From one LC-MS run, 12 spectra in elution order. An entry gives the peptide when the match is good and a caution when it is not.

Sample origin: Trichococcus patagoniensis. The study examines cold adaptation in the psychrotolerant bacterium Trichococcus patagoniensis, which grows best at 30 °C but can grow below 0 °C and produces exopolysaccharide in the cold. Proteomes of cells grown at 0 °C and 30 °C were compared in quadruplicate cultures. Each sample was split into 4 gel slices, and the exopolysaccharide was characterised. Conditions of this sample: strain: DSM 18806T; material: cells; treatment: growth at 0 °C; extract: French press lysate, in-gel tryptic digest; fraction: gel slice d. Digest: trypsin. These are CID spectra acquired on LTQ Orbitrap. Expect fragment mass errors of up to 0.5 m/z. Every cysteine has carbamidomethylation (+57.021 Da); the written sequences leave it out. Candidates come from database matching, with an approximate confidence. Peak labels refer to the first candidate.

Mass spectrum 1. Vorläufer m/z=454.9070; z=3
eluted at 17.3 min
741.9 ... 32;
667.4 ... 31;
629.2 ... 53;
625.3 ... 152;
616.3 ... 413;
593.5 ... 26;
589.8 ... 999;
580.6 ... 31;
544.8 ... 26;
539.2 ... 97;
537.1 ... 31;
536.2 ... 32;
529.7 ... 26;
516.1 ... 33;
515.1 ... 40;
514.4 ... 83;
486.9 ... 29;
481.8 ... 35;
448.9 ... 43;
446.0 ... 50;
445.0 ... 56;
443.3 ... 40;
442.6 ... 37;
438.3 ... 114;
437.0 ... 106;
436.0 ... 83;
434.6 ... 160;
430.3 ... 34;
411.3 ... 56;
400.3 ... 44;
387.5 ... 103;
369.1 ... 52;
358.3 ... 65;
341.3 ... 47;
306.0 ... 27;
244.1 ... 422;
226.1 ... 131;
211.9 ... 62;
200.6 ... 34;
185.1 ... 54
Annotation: [(400.3, "y3 +PRK"), (481.8, "y8++"), (539.2, "y9++ +D"), (589.8, "y10++ +T"), (625.3, "y11++ +A"), (185.1, "b2 +LA"), (616.3, "y11-H2O++"), (667.4, "b7-H2O")]
Call: LATDANVYDPRK (0.99)
Modified residues: none
Precursor error: +3.8 ppm

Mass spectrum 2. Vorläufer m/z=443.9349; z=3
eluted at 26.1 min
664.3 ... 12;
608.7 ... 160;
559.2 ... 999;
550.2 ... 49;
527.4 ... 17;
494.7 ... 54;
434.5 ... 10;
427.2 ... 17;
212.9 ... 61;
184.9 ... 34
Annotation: [(494.7, "y9++"), (559.2, "y10++ +E"), (608.7, "y11++ +V"), (550.2, "y10-H2O++")]
Call: LVELSVKGM(+15.99)LPK (0.90)
Modified residues: oxidation on M9
Precursor error: +6.8 ppm

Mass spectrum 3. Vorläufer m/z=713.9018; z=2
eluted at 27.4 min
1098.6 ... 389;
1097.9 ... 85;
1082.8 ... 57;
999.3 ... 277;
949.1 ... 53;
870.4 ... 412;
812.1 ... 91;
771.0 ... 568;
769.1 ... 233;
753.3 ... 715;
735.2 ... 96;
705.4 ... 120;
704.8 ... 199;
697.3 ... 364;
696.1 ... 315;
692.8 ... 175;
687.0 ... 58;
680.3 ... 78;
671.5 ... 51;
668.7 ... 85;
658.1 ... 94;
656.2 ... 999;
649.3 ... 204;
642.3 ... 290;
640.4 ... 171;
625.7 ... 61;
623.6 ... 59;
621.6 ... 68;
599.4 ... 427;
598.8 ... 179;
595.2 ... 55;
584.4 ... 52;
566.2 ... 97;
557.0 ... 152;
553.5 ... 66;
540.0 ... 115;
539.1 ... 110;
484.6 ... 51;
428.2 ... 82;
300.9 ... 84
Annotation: [(656.2, "y8"), (769.1, "y9 +L"), (870.4, "y10 +T"), (999.3, "y11 +E"), (1098.6, "y12 +V"), (428.2, "b5"), (557.0, "b6 +E"), (658.1, "b7 +T"), (771.0, "b8 +L"), (625.7, "y14-H2O++"), (539.1, "b6-H2O"), (753.3, "b8-H2O"), (300.9, "a4"), (704.8, "parent-H2O++")]
Call: GTGIVETLPGAAGGVK (0.90)
Modified residues: none
Precursor error: +4.4 ppm

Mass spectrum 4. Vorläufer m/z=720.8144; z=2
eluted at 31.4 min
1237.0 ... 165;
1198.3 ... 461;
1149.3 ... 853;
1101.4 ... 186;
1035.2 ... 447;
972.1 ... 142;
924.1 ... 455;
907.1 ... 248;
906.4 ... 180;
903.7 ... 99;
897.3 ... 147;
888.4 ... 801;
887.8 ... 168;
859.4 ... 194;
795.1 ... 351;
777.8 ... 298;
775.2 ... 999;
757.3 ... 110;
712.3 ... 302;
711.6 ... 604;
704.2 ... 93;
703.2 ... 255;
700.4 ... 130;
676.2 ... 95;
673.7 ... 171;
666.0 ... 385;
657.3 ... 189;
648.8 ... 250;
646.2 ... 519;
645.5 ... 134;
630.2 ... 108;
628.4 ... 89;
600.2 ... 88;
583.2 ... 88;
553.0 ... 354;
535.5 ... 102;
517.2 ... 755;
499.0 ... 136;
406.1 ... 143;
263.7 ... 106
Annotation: [(517.2, "y5"), (646.2, "y6 +E"), (775.2, "y7 +E"), (888.4, "y8 +L"), (1035.2, "y9 +F"), (1149.3, "y10 +N"), (406.1, "b3 +CMN"), (553.0, "b4 +F"), (666.0, "b5 +L"), (795.1, "b6 +E"), (924.1, "b7 +E"), (1237.0, "b10 +PTD"), (499.0, "y5-H2O"), (907.1, "b7-NH3"), (263.7, "a2"), (711.6, "parent-H2O++")]
Call: CMNFLEEPTDGK (0.99)
Modified residues: only the fixed ones
Precursor error: +5.6 ppm

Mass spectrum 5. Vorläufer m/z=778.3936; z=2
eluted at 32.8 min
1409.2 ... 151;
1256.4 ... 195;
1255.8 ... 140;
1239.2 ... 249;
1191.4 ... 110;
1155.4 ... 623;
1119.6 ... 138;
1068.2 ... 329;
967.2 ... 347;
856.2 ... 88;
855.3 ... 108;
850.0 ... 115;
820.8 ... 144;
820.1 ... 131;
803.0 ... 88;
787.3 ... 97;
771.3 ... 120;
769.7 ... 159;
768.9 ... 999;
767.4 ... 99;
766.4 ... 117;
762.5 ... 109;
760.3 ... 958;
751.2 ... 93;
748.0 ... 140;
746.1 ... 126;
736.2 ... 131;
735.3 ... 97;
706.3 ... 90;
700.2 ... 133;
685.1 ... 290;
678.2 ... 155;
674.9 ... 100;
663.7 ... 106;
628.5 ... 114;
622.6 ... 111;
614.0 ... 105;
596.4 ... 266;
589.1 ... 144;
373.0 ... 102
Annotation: [(706.3, "y6"), (820.1, "y7 +N"), (967.2, "y8 +F"), (1068.2, "y9 +T"), (1155.4, "y10 +S"), (1256.4, "y11 +T"), (628.5, "y11++"), (685.1, "y12++ +L"), (589.1, "b6"), (736.2, "b7 +F"), (850.0, "b8 +N"), (1239.2, "b11 +EM(+15.99)I"), (1409.2, "b13 +GI"), (373.0, "a4"), (768.9, "parent-H2O++")]
Call: GELTSTFNEM(+15.99)IGIK (0.99)
Modified residues: oxidation on M10
Precursor error: +8.1 ppm

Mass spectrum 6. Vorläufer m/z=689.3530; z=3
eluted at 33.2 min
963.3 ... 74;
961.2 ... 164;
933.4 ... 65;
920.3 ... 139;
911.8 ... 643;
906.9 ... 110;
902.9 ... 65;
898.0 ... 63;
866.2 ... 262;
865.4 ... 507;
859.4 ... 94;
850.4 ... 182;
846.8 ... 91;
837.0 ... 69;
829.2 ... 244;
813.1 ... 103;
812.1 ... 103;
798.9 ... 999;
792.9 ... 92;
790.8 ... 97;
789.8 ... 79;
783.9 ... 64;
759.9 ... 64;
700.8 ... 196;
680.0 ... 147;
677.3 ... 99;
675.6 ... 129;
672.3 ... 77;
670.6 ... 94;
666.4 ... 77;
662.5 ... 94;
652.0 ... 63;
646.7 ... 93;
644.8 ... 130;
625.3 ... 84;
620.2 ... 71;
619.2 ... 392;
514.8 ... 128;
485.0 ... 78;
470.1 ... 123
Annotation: [(619.2, "y10++"), (700.8, "y11++ +Y"), (798.9, "y13++ +PV"), (666.4, "b7"), (911.8, "y16-H2O++")]
Call: ILSGVPVYPM(+15.99)SDM(+15.99)VEQLR (0.90)
Modified residues: oxidation on M10 and oxidation on M13
Precursor error: +7.1 ppm

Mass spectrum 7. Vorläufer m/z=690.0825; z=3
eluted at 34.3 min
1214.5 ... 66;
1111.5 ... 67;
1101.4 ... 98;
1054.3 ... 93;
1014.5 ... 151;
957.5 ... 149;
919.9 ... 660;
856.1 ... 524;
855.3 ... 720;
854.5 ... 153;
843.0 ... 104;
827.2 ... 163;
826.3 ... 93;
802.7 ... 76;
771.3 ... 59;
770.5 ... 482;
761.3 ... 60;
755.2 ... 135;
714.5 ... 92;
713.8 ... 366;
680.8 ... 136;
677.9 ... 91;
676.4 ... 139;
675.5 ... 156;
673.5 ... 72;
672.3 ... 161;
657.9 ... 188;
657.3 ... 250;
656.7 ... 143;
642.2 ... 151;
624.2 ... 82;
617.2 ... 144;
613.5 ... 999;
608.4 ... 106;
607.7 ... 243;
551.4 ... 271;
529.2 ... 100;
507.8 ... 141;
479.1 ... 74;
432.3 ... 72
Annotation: [(432.3, "y4"), (617.2, "y6 +GK"), (957.5, "y10"), (479.1, "y10++"), (1014.5, "y11 +G"), (507.8, "y11++"), (1101.4, "y12 +S"), (551.4, "y12++"), (1214.5, "y13 +L"), (607.7, "y13++"), (657.3, "y14++ +V"), (713.8, "y15++ +I"), (770.5, "y16++ +L"), (827.2, "y17++ +L"), (855.3, "y18++ +G"), (919.9, "y19++ +K"), (613.5, "y19+++"), (529.2, "b5"), (642.2, "b6 +L"), (854.5, "b8 +IV"), (1111.5, "b11 +LSG"), (755.2, "b16++"), (761.3, "y16-H2O++"), (624.2, "b6-H2O")]
Call: TEKGLLIVLSGPSGVGKGTVR (0.99)
Modified residues: none
Precursor error: +9.9 ppm

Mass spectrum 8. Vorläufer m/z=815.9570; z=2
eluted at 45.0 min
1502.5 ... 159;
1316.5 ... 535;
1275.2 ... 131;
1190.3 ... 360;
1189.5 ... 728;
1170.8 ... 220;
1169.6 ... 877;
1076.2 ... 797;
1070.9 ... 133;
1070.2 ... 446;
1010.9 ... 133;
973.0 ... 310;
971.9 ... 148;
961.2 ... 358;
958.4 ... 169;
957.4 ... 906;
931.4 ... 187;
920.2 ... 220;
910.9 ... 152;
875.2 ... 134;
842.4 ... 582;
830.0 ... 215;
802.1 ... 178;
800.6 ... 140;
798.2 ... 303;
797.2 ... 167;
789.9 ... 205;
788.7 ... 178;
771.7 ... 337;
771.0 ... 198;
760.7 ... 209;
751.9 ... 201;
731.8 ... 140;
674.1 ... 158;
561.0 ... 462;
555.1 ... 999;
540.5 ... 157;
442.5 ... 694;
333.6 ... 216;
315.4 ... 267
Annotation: [(555.1, "y5"), (842.4, "y8 +ATD"), (957.4, "y9 +D"), (1070.2, "y10 +I"), (1169.6, "y11 +V"), (1316.5, "y12 +F"), (1502.5, "y13 +W"), (751.9, "y13++"), (561.0, "b4"), (674.1, "b5 +I"), (961.2, "b8 +DAT"), (1076.2, "b9 +D"), (1189.5, "b10 +I"), (771.0, "y7 or b6-H2O"), (958.4, "y9 M+1"), (1170.8, "y11 M+1")]
Call: KWFVIDATDIPLGR (0.99)
Modified residues: none
Precursor error: +7.1 ppm

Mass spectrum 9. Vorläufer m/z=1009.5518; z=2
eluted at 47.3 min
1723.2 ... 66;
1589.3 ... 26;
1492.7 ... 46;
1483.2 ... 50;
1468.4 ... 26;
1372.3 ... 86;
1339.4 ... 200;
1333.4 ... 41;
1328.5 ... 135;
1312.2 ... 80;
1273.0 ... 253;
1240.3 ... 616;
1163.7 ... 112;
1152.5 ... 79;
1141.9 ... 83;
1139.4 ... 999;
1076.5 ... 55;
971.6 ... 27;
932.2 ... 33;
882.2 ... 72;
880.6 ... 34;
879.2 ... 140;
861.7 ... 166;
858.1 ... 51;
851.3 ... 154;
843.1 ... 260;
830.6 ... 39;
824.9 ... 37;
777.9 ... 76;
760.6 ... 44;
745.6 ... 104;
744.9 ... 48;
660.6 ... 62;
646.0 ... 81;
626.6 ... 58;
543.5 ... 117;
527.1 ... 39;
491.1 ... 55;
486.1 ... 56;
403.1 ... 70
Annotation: [(646.0, "y6"), (858.1, "y8 +LV"), (486.1, "y9++ +L"), (1139.4, "y11 +PA"), (1240.3, "y12 +T"), (1339.4, "y13 +V"), (1468.4, "y14 +E"), (777.9, "b7"), (879.2, "b8 +T"), (1372.3, "b13"), (851.3, "a8")]
Call: FEDGTEVTPALLVETGIVK (0.90)
Modified residues: none
Precursor error: +13.4 ppm

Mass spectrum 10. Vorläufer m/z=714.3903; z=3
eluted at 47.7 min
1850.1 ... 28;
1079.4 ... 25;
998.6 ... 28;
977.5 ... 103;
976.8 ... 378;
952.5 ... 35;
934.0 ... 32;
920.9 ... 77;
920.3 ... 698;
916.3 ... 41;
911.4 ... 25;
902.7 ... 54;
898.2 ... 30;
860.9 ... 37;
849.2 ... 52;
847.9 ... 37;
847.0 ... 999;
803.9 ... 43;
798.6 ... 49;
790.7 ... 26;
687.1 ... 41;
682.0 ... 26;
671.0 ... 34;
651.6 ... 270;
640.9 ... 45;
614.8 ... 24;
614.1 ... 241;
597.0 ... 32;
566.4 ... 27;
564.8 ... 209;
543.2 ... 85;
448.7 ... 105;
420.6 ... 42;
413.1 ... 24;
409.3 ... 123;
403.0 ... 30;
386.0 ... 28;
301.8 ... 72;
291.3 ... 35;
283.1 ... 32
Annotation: [(798.6, "y14++"), (847.0, "y15++ +P"), (564.8, "y15+++"), (920.9, "y16++ +F"), (614.1, "y16+++"), (976.8, "y17++ +I"), (920.3, "b17++")]
Call: STIFPQFIGQTIAVYDGRK (0.60)

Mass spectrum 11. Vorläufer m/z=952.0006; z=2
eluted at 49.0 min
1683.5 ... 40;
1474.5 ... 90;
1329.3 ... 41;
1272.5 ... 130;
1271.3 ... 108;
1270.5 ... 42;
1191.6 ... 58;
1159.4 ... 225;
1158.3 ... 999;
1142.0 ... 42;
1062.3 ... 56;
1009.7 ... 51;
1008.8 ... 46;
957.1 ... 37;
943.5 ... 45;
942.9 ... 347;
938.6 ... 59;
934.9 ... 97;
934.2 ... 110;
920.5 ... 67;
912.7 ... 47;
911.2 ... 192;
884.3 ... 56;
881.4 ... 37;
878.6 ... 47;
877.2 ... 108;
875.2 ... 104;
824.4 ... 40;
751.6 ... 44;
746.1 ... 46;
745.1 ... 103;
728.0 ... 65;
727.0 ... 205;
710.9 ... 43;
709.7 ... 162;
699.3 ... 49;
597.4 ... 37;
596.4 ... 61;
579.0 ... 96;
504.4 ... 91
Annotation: [(877.2, "y8"), (1158.3, "y11 +PLA"), (1271.3, "y12 +L"), (745.1, "b6"), (727.0, "b6-H2O"), (942.9, "parent-H2O++"), (746.1, "b6 M+1"), (1159.4, "y11 M+1")]
Call: QWDTTLPLAM(+15.99)IIGNEGK (0.90)
Modified residues: oxidation on M10
Precursor error: +16.3 ppm

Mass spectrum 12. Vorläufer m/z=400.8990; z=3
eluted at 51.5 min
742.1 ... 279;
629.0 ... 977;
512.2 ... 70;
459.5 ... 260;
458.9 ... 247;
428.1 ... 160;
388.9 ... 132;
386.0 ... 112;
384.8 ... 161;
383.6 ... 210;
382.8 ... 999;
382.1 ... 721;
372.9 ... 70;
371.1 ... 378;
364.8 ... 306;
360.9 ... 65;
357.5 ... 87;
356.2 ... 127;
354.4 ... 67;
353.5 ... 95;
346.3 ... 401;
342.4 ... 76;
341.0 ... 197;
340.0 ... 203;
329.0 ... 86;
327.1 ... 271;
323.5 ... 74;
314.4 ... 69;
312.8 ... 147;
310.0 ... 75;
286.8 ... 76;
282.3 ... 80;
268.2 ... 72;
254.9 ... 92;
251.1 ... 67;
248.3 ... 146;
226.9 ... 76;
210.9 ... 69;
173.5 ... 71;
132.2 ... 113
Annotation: [(173.5, "y3++ +NGR"), (458.9, "y4 +L"), (286.8, "y5++ +I"), (629.0, "b6"), (742.1, "b7 +I"), (428.1, "b8++ +L")]
Call: MAILEAILNGR (0.90)
Modified residues: none
Precursor error: +4.6 ppm